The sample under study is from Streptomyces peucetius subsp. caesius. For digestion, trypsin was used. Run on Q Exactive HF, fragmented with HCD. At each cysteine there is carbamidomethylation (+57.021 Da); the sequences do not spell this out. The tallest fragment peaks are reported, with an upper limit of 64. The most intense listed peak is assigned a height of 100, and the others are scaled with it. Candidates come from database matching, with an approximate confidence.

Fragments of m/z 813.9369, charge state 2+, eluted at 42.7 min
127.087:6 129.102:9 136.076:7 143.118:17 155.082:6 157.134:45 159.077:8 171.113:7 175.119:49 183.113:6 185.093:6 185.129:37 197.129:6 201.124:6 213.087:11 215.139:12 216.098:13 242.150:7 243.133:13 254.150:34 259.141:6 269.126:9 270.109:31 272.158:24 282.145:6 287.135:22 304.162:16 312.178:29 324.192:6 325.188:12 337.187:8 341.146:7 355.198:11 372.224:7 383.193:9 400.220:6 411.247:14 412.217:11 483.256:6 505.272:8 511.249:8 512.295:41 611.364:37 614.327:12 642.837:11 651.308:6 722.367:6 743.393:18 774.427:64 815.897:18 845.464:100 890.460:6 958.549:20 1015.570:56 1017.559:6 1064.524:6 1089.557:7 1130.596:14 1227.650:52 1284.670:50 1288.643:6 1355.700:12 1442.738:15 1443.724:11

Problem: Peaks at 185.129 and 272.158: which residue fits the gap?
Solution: For a gap of 87.029, the match is serine (S), with residue mass 87.032.

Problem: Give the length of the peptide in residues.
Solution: Residue count: 16.

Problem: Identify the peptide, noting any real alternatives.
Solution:
1. ALSAGPDGLAYVTVHR [0.99]

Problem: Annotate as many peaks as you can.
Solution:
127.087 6 int GP-CO
129.102 9 unassigned
136.076 7 immonium Y
143.118 17 int GL-CO
155.082 6 int GP
157.134 45 a2
159.077 8 int SA
171.113 7 int GL
175.119 49 y1
183.113 6 int LS-H2O
185.093 6 int PD-CO
185.129 37 b2
197.129 6 unassigned
201.124 6 int LS
213.087 11 int PD
215.139 12 unassigned
216.098 13 int SAG
242.150 7 int GLA
243.133 13 unassigned
254.150 34 b3-H2O
259.141 6 unassigned
269.126 9 unassigned
270.109 31 int GPD
272.158 24 b3
282.145 6 unassigned
287.135 22 unassigned
304.162 16 unassigned
312.178 29 y2
324.192 6 unassigned
325.188 12 b4-H2O
337.187 8 unassigned
341.146 7 int AGPD
355.198 11 unassigned
372.224 7 a5
383.193 9 int PDGL
400.220 6 b5
411.247 14 y3
412.217 11 unassigned
483.256 6 unassigned
505.272 8 unassigned
511.249 8 unassigned
512.295 41 y4
611.364 37 y5
614.327 12 y11(2+)
642.837 11 y12(2+)
651.308 6 b8-H2O
722.367 6 unassigned
743.393 18 unassigned
774.427 64 y6
815.897 18 unassigned
845.464 100 y7
890.460 6 unassigned
958.549 20 y8
1015.570 56 y9
1017.559 6 unassigned
1064.524 6 unassigned
1089.557 7 unassigned
1130.596 14 y10
1227.650 52 y11
1284.670 50 y12
1288.643 6 unassigned
1355.700 12 y13
1442.738 15 y14
1443.724 11 unassigned

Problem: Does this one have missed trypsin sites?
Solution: There are none.

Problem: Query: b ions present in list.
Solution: b2, b3 and b5.

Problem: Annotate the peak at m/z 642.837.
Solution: Peak at m/z 642.837, assigned y12(2+): the last 12 residues (GPDGLAYVTVHR), charge 2+.